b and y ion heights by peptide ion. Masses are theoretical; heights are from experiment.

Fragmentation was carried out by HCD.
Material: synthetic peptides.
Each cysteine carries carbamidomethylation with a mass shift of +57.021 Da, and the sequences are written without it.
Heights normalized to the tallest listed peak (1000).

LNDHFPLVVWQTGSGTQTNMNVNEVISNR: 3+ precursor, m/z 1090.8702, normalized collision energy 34
> 175.119  533 = y1
> 228.134  129 = b2
> 289.162  167 = y2
> 376.194  976 = y3
> 480.220  343 = b4
> 489.278  651 = y4
> 588.346  332 = y5
> 627.289  1000 = b5
> 717.389  129 = y6
> 724.341  73 = b6
> 831.432  727 = y7
> 837.425  292 = b7
> 930.500  312 = y8
> 936.494  676 = b8
> 1035.562  699 = b9
> 1044.543  684 = y9
> 1175.584  327 = y10
> 1221.641  115 = b10
> 1289.627  389 = y11
> 1390.674  480 = y12
> 1391.666  271 = b25++
> 1518.733  122 = y13
> 1676.802  135 = y15
> 1820.856  97 = y17

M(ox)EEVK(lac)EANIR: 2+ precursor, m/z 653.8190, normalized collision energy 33
> 175.119  393 = y1
> 277.085  408 = b2
> 288.203  66 = y2
> 401.725  58 = y6++
> 402.246  94 = y3
> 406.128  500 = b3
> 451.259  34 = y7++
> 473.283  362 = y4
> 505.196  77 = b4
> 515.780  95 = y8++
> 602.326  650 = y5
> 802.442  1000 = y6
> 901.510  726 = y7
> 1030.553  630 = y8
> 1159.595  156 = y9

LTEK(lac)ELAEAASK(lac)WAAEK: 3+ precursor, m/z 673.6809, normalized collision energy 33
> 147.113  572 = y1
> 215.139  280 = b2
> 276.155  313 = y2
> 347.193  471 = y3
> 402.716  147 = y6++
> 418.230  385 = y4
> 429.234  212 = b7++
> 446.232  132 = y7++
> 493.756  133 = b8++
> 604.309  884 = y5
> 673.340  477 = b5
> 786.424  330 = b6
> 804.425  415 = y6
> 857.461  376 = b7
> 891.457  1000 = y7
> 962.494  587 = y8
> 986.504  295 = b8
> 1033.531  298 = y9
> 1057.541  145 = b9
> 1162.574  205 = y10

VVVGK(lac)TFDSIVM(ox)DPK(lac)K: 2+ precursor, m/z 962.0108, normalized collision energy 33
> 147.113  65 = y1
> 199.144  658 = b2
> 298.213  73 = b3
> 347.229  78 = y2
> 355.234  47 = b4
> 444.282  1000 = y3
> 555.350  62 = b5
> 559.309  160 = y4
> 656.398  20 = b6
> 706.344  240 = y5
> 805.412  268 = y6
> 918.493  101 = b8
> 918.496  101 = y7
> 1005.525  204 = b9
> 1005.529  204 = y8
> 1120.555  224 = y9
> 1267.624  256 = y10
> 1368.672  346 = y11
> 1568.788  36 = y12
> 1625.809  101 = y13
> 1724.878  34 = y14